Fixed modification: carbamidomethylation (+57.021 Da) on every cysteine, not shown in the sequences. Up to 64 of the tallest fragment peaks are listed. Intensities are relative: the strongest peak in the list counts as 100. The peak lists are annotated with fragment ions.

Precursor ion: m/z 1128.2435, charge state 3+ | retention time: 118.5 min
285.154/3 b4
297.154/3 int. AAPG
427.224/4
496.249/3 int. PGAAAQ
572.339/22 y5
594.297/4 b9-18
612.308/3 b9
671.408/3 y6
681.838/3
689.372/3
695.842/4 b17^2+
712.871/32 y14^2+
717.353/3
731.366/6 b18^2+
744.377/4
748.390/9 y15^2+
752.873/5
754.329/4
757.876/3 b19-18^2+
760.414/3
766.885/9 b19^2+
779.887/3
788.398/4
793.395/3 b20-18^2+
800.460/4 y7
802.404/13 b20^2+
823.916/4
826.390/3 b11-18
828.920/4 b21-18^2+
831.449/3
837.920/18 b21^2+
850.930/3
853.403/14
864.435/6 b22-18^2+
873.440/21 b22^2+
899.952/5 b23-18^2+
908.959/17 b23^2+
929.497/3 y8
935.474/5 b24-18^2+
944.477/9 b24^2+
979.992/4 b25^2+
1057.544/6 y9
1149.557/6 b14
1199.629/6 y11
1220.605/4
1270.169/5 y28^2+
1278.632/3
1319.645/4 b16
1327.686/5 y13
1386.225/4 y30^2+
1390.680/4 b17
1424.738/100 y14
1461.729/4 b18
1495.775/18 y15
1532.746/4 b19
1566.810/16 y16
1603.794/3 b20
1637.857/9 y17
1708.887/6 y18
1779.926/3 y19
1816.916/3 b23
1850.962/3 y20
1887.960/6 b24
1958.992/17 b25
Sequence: GLGGGGGGVTMPAHAVAAAAAAAAAPGAAAQEEVPKAEK [very strong]
Molecular formula: C144H236N44O48S
Monoisotopic mass: 3381.7099 Da
Mass error: -0.4 ppm
Intensity explained: 87%
Backbone bonds with an ion: 21 of 38
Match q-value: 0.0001
Source protein: Putative 60S ribosomal protein (C3747_344g27, A0A2V2V4E5)
Protein positions: 71-109
Organism: Trypanosoma cruzi
Order not shown by the fragments: G1-G4, G5-V9, T10-M11, P12-H14, A15-V16, G27-A28, P35-K39

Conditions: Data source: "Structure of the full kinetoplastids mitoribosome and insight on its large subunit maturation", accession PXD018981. Organisms in this study: Leishmania tarentolae and Trypanosoma cruzi cruzi. Digestion protease: trypsin. Mass spectrometer used: Q Exactive.